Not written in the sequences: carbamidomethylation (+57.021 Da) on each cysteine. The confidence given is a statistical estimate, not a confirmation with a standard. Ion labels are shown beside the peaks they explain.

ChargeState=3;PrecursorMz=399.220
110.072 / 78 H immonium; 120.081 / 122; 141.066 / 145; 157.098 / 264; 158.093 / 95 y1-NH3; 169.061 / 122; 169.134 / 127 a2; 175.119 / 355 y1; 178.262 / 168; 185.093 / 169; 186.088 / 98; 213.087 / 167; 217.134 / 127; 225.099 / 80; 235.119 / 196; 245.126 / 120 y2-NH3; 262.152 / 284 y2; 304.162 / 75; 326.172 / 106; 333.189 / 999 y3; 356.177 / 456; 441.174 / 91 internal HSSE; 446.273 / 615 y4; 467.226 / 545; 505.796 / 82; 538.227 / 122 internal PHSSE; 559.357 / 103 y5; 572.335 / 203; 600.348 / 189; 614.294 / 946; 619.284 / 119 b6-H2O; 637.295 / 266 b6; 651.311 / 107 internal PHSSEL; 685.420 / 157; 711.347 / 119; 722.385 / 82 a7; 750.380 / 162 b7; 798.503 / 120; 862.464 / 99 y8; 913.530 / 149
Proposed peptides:
* VPHSSELLASR - very strong
Mods: none
Chemical formula: C51H86N16O17
Monoisotopic mass: 1194.6357 Da
Matched intensity: 44%
Backbone bonds with an ion: 6 of 10
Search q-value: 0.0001
Protein match: non-specific protein-tyrosine kinase (pssP, Q2K589)
Residues: 645-655
Taxon: Rhizobium etli
Observed mass: 1194.638 Da
Stretches of unproven order: V1-H3, S4-E6

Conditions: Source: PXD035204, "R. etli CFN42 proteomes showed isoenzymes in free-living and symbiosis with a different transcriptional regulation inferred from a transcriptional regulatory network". The sample was prepared from Rhizobium etli CFN 42. The sample: strain: CFN42; material: free-living cells; setting: free-living culture; time: 6 h growth; medium: minimal medium with ammonium chloride and succinate. Protease: trypsin. Spectra from LTQ, fragmentation method HCD.